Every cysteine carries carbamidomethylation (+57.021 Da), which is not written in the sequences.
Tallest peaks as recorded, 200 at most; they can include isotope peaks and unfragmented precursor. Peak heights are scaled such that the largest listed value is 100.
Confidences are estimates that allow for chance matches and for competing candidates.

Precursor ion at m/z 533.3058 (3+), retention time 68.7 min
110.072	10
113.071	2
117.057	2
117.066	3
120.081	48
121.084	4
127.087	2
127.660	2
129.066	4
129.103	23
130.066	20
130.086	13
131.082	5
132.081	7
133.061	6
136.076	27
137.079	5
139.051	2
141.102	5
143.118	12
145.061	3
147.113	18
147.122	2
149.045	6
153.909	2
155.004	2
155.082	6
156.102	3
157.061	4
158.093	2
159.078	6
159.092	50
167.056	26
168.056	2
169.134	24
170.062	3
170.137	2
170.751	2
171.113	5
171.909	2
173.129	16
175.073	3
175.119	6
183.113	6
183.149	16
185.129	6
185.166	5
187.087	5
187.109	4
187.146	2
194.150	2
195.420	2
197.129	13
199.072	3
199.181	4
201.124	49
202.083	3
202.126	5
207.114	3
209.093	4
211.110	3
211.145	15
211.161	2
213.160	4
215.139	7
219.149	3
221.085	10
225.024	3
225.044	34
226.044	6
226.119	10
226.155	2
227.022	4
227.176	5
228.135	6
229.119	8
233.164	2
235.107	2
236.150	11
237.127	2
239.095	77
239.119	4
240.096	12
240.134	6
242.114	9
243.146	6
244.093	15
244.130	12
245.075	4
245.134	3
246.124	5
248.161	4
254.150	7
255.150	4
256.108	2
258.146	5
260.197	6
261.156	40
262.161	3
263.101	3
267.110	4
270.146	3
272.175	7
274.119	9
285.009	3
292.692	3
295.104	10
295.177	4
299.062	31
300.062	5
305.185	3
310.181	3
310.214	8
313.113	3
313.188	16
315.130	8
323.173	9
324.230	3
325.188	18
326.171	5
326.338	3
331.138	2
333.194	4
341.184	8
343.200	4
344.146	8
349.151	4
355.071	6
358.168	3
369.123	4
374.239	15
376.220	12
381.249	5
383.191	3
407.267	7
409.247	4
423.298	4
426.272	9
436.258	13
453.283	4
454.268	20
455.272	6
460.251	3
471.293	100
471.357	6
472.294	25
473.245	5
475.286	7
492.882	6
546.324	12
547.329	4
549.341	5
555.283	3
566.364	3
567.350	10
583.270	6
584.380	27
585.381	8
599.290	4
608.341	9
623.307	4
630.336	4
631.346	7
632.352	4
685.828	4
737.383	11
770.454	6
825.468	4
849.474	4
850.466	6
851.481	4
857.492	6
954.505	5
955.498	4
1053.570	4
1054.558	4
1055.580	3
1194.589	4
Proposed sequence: SGPVLLSSSWLPLNK
Conf.: 99%
PTMs: none
Monoisotopic mass: 1596.8875 Da
Error: +5.0 ppm
Backbone bonds with an ion: 12 of 14
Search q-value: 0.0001
Observed mass: 1596.896 Da
Stretches of unproven order: S1-G2
Explained peaks: 147.113 [y1] | 261.156 [y2] | 131.082 [y2^2] | 374.239 [y3] | 471.293 [y4] | 236.150 [y4^2] | 584.380 [y5] | 292.692 [y5^2] | 770.454 [y6] | 857.492 [y7] | 145.061 [b2] | 242.114 [b3] | 341.184 [b4] | 454.268 [b5] | 567.350 [b6] | 129.103 [y1-H2O] | 130.086 [y1-NH3] | 243.146 [y2-H2O] | 244.130 [y2-NH3] | 453.283 [y4-H2O] | 323.173 [b4-H2O] | 436.258 [b5-H2O] | 549.341 [b6-H2O] | 117.066 [a2] | 313.188 [a4] | 426.272 [a5] | 254.150 [internal-GPV] | 310.214 [internal-PVL] | 324.230 [internal-LPL] | 325.188 [internal-PLN] | 423.298 [internal-PVLL] | 159.092 [imm(W)] | 245.134 [y2-NH3 isotope] | 262.161 [y2 isotope] | 455.272 [b5 isotope] | 472.294 [y4 isotope] | 585.381 [y5 isotope]

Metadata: Cleavage enzyme: trypsin. The peptide ions were fragmented by HCD.